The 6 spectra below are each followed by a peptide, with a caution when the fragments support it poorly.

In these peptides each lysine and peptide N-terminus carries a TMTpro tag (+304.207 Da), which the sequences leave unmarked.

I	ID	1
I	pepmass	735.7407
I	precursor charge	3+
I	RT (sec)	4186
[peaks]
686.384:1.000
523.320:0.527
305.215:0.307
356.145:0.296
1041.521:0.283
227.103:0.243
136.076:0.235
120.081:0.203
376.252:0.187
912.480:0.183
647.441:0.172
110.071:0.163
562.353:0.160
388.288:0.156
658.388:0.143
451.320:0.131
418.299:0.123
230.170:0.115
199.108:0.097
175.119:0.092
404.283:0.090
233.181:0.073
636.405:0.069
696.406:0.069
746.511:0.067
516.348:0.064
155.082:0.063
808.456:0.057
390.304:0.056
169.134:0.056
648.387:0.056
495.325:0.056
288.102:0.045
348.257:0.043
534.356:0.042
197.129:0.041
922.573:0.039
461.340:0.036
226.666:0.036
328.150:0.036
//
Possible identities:
  AFYPEEISSMVLT(-h2o)K [0.90]
Peak annotations:
120.081	imm(F)
136.076	imm(Y)
169.134	int. LT(-h2o)-CO
197.129	int. LT(-h2o)
199.108	int. PE-CO
227.103	int. PE
305.215	cleaved tag
348.257	a1
356.145	int. PEE
376.252	b1
451.320	y1
495.325	a2
516.348	y2-H2O
523.320	b2
534.356	y2
647.441	y3
658.388	a3
686.384	b3
746.511	y4
912.480	b5
1041.521	b6

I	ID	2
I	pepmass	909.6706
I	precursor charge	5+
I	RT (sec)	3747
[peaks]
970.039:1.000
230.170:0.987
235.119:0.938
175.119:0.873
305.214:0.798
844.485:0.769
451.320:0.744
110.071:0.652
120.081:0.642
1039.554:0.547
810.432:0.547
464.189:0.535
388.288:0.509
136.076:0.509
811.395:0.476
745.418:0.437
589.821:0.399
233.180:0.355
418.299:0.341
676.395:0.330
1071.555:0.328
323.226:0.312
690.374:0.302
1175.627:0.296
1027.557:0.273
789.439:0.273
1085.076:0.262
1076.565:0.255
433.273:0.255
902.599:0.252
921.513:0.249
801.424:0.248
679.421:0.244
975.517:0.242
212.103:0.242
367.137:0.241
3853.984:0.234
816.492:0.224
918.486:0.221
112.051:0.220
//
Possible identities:
  QQEVETELKM(ox)WDPHN(deam)DPNAQGDAFKTLFVAR [0.75]
  QQEVETELKM(ox)WDPHNDPNAQGDAFKTLFVAR via the M+1 peak [0.15]
The extra dalton could be deamidation or an isotope peak.
Peak annotations, assuming the first:
110.071	imm(H)
120.081	imm(F)
175.119	y1
305.214	cleaved tag
433.273	b1
690.374	b3
789.439	b4
918.486	b5
921.513	y14++
970.039	y15++
1027.557	y16++
1071.555	b12++
1085.076	y17++

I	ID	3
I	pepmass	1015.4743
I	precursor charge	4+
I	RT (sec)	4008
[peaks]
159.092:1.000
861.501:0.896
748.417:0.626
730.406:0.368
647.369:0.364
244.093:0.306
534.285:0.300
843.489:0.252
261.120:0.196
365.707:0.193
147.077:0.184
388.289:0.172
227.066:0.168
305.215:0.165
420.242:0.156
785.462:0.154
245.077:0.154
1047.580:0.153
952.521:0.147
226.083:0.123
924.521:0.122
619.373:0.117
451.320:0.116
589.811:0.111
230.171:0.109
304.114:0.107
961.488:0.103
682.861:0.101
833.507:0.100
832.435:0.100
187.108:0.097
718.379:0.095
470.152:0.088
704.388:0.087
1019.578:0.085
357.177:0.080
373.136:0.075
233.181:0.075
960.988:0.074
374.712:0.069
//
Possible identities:
  DNLTLWTSDM(ox)QGDGEEQNKEALQDVEDEN(-nh3)Q [0.25]
Peak annotations:
147.077	y1
159.092	imm(W)
226.083	y2-H2O
227.066	y2-NH3
244.093	y2
245.077	int. ED
304.114	int. TSD
305.215	cleaved tag
357.177	int. LQD
373.136	y3
420.242	b1
470.152	y4-H2O
534.285	b2
619.373	a3
647.369	b3
730.406	b4-H2O
748.417	b4
833.507	a5
843.489	b5-H2O
861.501	b5
1047.580	b6

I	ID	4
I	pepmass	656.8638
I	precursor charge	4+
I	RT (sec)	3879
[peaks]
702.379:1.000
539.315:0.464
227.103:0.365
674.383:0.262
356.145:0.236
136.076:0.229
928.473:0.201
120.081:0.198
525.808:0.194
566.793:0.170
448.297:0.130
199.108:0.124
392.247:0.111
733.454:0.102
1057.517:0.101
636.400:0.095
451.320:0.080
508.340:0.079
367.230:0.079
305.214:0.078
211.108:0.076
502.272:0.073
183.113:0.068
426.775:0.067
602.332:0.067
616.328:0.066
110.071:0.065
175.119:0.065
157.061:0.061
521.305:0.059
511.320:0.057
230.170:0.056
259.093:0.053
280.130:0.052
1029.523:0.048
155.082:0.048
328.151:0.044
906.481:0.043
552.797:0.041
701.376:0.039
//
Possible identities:
  KDC(triox)EVVM(ox)MIGLPGAGK [0.20]
  KDC(triox)EVVMM(ox)IGLPGAGK [0.20]
Same sequence; the site is what is uncertain.
Peak annotations, assuming the first:
305.214	cleaved tag
367.230	y5++
426.775	b2++
451.320	y1
502.272	b3++
508.340	y2
566.793	b4++
616.328	b5++
636.400	y4
733.454	y5

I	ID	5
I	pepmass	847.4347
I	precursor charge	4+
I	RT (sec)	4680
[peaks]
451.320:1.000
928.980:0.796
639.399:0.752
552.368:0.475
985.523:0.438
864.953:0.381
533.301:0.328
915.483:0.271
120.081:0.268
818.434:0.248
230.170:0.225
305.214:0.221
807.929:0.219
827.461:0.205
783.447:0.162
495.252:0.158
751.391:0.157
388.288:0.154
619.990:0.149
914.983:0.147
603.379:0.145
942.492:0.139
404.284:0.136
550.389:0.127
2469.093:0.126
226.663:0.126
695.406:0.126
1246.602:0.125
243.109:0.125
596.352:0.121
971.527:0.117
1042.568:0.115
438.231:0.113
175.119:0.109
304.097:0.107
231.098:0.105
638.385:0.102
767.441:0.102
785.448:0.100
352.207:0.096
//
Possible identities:
  GGNIGDGGGAADRVINQILTEMDGMSTK via the M+1 peak [0.85]
Peak annotations:
231.098	int. TE
243.109	int. NQ
304.097	int. MDG
305.214	cleaved tag
451.320	y1
533.301	b3
552.368	y2
639.399	y3
751.391	b14++
807.929	b15++
818.434	b6
827.461	y5
864.953	b16++
928.980	b17++
942.492	y6
985.523	b18++
1246.602	b12

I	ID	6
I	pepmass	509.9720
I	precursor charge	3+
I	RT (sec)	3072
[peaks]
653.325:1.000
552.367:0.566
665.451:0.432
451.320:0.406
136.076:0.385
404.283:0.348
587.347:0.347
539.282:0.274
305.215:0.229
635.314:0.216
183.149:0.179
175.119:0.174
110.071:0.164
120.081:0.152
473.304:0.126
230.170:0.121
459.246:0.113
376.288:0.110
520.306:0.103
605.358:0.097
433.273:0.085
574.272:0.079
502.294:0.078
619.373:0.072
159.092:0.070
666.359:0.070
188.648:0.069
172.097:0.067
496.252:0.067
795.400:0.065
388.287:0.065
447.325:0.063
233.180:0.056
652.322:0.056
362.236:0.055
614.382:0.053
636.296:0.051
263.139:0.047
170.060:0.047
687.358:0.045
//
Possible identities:
  VC(diox)NPIITK [0.90]
Peak annotations:
305.215	cleaved tag
376.288	a1
404.283	b1
451.320	y1
539.282	b2
552.367	y2
635.314	b3-H2O
636.296	b3-NH3
653.325	b3
665.451	y3

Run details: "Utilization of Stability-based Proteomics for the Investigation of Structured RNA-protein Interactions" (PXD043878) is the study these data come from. Sample species: Homo sapiens. Conditions of this sample: strain: LNCaP; material: nuclear lysate. enzyme=trypsin. Run on Orbitrap Exploris 480, fragmented with HCD.